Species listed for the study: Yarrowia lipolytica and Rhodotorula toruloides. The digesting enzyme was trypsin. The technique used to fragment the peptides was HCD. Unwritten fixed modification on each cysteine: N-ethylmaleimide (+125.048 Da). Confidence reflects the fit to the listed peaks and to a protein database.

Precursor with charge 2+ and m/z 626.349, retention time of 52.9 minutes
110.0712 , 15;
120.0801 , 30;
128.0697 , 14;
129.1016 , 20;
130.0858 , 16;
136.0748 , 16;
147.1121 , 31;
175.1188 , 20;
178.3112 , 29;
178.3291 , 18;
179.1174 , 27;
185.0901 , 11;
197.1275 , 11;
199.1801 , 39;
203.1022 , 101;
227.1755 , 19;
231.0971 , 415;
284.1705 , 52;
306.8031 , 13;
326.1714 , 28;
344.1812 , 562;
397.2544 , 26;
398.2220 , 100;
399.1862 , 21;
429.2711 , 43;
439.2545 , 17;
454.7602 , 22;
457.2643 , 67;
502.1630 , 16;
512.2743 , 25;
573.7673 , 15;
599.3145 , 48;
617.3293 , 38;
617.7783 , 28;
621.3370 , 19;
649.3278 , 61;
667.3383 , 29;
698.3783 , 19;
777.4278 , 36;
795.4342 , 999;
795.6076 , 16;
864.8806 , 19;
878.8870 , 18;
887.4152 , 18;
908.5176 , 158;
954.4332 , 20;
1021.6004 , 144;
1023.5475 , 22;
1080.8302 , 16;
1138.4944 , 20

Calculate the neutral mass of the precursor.
The value is 1250.683 Da, the product of (m/z − 1.00728) and 2.

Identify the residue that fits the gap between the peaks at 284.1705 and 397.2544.
They sit 113.0839 apart, and that matches leucine or isoleucine (L/I) (residue mass 113.0841).

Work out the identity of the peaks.
- y1 +K, 147.1121
- y2 +H, 284.1705
- y3 +L, 397.2544
- y5 +SD, 599.3145
- y6 +V, 698.3783
- y7 +P, 795.4342
- y7 2+, 398.2220
- y8 +L, 908.5176
- y8 2+, 454.7602
- y9 +L, 1021.6004
- b2 +TE, 231.0971
- b3 +L, 344.1812
- b4 +L, 457.2643
- y1-H2O, 129.1016
- y1-NH3, 130.0858
- y7-H2O, 777.4278
- b3-H2O, 326.1714
- b4-H2O, 439.2545
- a2, 203.1022
- a4, 429.2711
- int PV, 197.1275
- int LL-CO, 199.1801
- int LL, 227.1755
- int PVSD, 399.1862
- int PVSDLH, 649.3278
- imm. H, 110.0712

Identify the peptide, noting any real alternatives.
TELLPVSDLHK
Confidence: 99%
Next best: none found

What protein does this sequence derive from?
Proline iminopeptidase (AAT19DRAFT_8952, A0A2T0AIR6, Rhodotorula toruloides), residues 41 to 51 (shared; other genes: 2).

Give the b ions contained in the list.
b2, b3 and b4.